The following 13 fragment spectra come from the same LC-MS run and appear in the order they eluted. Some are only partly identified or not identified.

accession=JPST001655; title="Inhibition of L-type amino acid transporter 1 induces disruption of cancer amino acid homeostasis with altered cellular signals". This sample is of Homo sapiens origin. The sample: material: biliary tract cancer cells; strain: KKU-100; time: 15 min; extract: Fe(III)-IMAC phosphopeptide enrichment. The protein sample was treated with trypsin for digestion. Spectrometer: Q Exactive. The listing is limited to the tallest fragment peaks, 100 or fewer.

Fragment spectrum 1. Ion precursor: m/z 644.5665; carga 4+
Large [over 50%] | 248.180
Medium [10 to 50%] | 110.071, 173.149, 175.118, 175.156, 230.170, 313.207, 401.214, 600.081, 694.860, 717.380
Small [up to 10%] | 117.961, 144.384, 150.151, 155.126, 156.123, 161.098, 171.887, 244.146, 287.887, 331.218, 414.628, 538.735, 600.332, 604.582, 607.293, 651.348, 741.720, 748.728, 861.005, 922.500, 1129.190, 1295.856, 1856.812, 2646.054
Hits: unassigned
Precursor neutral mass: 2574.237 Da

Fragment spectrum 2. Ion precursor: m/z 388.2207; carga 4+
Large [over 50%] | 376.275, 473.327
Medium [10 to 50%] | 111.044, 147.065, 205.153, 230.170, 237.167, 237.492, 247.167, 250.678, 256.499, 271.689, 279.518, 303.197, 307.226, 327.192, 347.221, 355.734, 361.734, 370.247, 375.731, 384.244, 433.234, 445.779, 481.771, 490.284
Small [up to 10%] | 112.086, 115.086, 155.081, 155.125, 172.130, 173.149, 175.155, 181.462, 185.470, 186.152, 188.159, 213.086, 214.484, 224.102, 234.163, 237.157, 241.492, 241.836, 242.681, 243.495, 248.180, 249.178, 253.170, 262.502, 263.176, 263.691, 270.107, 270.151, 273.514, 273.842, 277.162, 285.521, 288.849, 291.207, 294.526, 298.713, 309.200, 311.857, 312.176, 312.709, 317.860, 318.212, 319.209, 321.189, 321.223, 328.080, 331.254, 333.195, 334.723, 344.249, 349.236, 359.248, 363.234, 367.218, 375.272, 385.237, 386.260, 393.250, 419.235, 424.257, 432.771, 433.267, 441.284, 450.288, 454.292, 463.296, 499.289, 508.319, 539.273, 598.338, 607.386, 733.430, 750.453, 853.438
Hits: unassigned
Precursor neutral mass: 1548.854 Da

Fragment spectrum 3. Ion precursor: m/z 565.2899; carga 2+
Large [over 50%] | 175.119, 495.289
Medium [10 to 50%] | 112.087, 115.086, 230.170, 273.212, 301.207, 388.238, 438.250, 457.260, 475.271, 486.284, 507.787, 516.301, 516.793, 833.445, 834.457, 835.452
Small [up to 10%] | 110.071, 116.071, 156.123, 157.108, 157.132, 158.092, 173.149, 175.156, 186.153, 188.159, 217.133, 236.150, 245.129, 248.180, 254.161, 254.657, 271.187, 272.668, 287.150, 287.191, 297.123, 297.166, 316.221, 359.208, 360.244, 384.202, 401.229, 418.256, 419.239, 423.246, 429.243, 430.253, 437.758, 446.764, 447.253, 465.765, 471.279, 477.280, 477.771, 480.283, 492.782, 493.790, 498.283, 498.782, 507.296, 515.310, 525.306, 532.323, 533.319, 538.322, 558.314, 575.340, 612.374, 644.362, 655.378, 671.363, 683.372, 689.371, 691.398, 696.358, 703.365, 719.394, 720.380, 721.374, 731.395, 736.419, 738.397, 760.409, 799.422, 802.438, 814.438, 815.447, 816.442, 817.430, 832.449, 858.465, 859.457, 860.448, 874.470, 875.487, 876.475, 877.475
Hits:
#1 (+229.16)-ASS(+79.97)PFRR	0.45
#2 (+229.16)-ASS(+79.97)RPFR	0.10
#3 other	0.45
More than one sequence is compatible with the scan.
Precursor neutral mass: 1128.565 Da
Annotated peaks under the best match: 175.119 y1, 575.340 y4, 301.207 b1, 388.238 b2, 157.108 y1-18, 158.092 y1-17, 558.314 y4-17, 644.362 y5-98, 731.395 y6-98, 457.260 b3-98, 429.243 b6-98^2+, 273.212 a1, 360.244 a2, 516.301 precursor-98^2+, 401.229 int(PFR), 112.087 Imm-R-17, 230.170 cleaved tag

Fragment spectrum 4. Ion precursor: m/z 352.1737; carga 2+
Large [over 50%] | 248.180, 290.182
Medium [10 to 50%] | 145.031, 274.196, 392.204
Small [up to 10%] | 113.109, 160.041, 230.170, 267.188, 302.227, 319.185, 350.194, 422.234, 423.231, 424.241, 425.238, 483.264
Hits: not identified
Precursor neutral mass: 702.333 Da

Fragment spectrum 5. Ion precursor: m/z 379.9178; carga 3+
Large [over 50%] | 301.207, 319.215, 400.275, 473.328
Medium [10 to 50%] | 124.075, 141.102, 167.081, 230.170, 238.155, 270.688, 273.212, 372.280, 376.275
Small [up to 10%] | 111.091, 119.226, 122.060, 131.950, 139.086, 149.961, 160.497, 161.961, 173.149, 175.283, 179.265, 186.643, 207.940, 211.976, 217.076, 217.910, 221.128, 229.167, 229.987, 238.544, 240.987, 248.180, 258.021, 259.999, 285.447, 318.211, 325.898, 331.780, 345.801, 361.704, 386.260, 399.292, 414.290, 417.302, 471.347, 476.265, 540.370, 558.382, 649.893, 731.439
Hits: unidentified
Precursor neutral mass: 1136.732 Da

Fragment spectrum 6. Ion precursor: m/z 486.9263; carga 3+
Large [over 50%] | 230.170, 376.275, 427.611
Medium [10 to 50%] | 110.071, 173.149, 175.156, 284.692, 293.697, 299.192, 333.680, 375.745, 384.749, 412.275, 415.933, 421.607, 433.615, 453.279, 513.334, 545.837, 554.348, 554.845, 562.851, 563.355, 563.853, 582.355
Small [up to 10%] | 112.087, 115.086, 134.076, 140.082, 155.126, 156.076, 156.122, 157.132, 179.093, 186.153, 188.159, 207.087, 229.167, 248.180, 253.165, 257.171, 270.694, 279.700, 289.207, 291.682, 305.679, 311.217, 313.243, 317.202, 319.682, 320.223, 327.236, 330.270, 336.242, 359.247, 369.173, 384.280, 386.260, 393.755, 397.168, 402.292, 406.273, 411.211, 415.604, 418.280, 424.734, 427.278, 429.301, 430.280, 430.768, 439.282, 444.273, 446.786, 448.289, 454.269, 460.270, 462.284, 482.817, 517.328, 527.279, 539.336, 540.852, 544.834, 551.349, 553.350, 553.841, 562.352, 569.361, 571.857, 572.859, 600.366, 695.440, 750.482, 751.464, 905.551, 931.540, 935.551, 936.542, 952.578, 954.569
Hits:
#1 (+229.16)-S(+79.97)LRLS(+79.97)HK(+229.16)	0.90
Modifications: a TMT 6/10/11-plex tag on the N-terminus, phosphorylation on S1, phosphorylation on S5 and a TMT 6/10/11-plex tag on K7
Matched intensity: 33%
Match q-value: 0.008
Organism: Homo sapiens
Precursor neutral mass: 1457.757 Da
Order taken from the database: L2-R3, L4-S5
Annotated peaks: 376.275 y1, 513.334 y2, 257.171 y2^2+, 397.168 b1, 333.680 b3^2+, 359.247 y1-17, 582.355 y3-98, 291.682 y3-98^2+, 695.440 y4-98, 482.817 y6-98^2+, 412.275 b2-98, 284.692 b3-98^2+, 424.734 b5-98^2+, 369.173 a1, 454.269 precursor-98^3+, 110.071 Imm-H, 112.087 Imm-R-17, 230.170 cleaved tag

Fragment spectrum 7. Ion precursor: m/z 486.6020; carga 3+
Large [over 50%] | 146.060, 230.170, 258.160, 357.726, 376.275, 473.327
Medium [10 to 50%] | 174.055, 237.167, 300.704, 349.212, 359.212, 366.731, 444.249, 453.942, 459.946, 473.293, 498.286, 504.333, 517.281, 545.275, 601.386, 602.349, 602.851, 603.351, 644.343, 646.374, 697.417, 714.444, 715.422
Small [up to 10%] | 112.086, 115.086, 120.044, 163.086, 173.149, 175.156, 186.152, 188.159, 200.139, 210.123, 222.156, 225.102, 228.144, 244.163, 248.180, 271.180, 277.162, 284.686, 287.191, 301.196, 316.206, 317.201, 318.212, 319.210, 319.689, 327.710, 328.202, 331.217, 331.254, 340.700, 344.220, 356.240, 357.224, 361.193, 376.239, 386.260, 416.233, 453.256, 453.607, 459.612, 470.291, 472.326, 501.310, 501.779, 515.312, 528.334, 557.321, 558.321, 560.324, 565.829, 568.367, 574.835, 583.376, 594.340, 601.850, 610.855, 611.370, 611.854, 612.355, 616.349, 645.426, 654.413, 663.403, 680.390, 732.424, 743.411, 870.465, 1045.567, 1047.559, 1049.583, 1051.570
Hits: none found
Precursor neutral mass: 1456.784 Da

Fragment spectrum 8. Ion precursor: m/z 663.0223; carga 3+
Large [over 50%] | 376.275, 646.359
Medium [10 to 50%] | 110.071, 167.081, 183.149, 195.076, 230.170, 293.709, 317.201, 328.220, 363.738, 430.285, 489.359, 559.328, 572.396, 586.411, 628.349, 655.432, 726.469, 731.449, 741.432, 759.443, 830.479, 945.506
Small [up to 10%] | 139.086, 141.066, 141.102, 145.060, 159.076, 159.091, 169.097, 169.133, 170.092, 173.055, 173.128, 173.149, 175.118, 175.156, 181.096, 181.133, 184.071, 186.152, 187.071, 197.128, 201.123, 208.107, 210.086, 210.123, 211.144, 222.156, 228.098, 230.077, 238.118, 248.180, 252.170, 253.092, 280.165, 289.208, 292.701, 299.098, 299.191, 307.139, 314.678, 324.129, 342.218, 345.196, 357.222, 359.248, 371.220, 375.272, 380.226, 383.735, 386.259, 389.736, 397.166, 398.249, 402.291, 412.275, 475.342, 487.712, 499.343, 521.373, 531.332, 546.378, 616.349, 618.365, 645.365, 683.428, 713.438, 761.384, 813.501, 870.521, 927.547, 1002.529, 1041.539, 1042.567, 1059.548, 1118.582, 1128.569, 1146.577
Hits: unidentified
Precursor neutral mass: 1986.045 Da

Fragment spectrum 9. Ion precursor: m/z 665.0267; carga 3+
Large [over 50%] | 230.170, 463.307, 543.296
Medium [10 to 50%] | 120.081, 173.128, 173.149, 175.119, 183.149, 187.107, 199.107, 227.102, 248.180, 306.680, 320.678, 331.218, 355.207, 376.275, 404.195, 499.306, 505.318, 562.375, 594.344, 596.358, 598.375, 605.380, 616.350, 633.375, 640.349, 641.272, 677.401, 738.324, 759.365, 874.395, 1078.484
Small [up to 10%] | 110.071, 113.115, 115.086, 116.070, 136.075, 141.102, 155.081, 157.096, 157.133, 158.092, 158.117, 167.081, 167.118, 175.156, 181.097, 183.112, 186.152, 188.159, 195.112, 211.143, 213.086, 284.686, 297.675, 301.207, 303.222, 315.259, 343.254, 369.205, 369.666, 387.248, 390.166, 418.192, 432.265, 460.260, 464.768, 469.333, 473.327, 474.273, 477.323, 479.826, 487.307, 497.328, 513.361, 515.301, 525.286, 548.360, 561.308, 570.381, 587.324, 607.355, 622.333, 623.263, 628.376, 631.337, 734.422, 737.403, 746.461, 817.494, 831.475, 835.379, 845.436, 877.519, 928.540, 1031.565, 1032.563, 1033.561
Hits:
#1 (+229.16)-IEDGNDFGVAIQEK(+229.16)	0.90
Modifications: a TMT 6/10/11-plex tag on the N-terminus and a TMT 6/10/11-plex tag on K14
Matched intensity: 19%
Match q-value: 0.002
Organism: Homo sapiens
Precursor neutral mass: 1992.058 Da
Order taken from the database: E2-D3, G4-V9
Annotated peaks: 376.275 y1, 505.318 y2, 633.375 y3, 746.461 y4, 817.494 y5, 343.254 b1, 587.324 b3, 487.307 y2-18, 616.350 y3-17, 315.259 a1, 120.081 Imm-F, 230.170 cleaved tag

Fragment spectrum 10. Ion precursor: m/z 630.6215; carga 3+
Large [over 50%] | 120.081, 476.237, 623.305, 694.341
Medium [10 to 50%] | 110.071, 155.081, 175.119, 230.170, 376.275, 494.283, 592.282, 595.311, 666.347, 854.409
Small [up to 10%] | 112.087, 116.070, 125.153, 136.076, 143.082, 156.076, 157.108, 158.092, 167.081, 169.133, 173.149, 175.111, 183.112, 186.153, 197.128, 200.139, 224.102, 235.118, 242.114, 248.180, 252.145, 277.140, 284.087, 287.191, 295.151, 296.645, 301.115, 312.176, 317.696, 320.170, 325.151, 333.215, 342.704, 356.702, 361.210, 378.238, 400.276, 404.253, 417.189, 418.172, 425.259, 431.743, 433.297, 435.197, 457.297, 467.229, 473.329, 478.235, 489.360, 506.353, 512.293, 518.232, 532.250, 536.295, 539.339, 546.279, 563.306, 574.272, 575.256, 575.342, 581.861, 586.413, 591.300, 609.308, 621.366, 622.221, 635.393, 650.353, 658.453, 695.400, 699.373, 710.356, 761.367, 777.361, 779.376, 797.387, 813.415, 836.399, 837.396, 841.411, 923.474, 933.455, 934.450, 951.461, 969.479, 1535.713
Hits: no peptide assigned
Precursor neutral mass: 1888.843 Da

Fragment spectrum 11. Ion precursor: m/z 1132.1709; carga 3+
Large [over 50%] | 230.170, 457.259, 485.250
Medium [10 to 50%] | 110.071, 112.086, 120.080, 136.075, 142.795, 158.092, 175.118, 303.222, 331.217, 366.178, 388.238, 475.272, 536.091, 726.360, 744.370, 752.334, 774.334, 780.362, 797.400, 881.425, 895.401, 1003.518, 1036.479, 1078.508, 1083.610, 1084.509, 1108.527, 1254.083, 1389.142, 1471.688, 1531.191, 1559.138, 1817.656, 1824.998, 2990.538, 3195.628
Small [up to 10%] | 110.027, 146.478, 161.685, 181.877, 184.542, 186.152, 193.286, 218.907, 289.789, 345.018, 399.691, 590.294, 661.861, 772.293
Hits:
#1 (+229.16)-TGS(+79.97)PGDAPERPPLC(+57.02)DFSEGLSAPM(+15.99)DFYR	0.90
Modifications: a TMT 6/10/11-plex tag on the N-terminus, phosphorylation on S3, carbamidomethylation on C14 and oxidation on M24
Matched intensity: 52%
Organism: Homo sapiens
Precursor neutral mass: 3393.491 Da
Order taken from the database: S3-P12, L13-D25, F26-Y27
Annotated peaks: 175.118 y1, 485.250 y3, 331.217 b1, 388.238 b2, 1471.688 b12, 158.092 y1-17, 780.362 y6-64, 457.259 b3-98, 726.360 b6-98, 797.400 b7-98, 881.425 b15-98^2+, 303.222 a1, 112.086 Imm-R-17, 120.080 Imm-F, 136.075 Imm-Y, 230.170 cleaved tag

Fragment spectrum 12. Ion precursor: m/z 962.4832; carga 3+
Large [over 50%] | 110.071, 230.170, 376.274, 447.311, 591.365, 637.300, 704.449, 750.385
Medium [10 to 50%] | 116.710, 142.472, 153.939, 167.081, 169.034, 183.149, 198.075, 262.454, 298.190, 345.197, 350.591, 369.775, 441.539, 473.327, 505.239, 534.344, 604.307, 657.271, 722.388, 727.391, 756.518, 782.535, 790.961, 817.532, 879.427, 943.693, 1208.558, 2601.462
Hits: no reliable match
Precursor neutral mass: 2884.428 Da

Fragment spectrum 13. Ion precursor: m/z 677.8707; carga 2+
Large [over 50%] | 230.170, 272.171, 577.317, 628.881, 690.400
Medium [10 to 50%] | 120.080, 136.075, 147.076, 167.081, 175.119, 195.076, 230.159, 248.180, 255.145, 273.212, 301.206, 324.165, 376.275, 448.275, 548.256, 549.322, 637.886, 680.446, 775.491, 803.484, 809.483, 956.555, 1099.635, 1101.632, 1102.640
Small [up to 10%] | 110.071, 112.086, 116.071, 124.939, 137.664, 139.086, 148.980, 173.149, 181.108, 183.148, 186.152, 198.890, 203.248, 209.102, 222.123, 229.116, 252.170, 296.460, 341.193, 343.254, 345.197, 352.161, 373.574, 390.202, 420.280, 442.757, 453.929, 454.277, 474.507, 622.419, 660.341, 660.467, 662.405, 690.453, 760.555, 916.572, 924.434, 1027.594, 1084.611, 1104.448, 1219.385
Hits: no peptide assigned
Precursor neutral mass: 1353.727 Da